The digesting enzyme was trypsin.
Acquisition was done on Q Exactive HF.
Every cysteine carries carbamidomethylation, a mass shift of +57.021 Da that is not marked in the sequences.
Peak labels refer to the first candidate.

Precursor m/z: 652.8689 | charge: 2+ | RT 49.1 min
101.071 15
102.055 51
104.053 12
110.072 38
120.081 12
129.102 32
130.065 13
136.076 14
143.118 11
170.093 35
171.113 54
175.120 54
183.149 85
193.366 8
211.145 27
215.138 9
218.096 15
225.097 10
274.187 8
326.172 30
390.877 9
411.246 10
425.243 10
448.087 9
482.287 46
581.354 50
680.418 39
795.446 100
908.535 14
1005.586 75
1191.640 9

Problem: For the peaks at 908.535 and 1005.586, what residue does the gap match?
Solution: The separation is 97.051, consistent with proline (P) at residue mass 97.053.

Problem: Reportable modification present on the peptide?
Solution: No, none.

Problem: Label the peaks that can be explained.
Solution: 175.120 [y1], 274.187 [y2], 411.246 [y3], 482.287 [y4], 581.354 [y5], 680.418 [y6], 795.446 [y7], 908.535 [y8], 1005.586 [y9], 1191.640 [y11], 171.113 [b2], 143.118 [a2], 183.149 [PI-CO internal], 211.145 [PI internal], 326.172 [PID internal], 102.055 [immonium E], 110.072 [immonium H]

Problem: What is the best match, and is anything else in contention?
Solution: {"LGEPIDVVAHVR": "very high, 99%"}

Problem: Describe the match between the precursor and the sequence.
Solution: Calculation gives m/z 652.8697, hence an error of -1.2 ppm.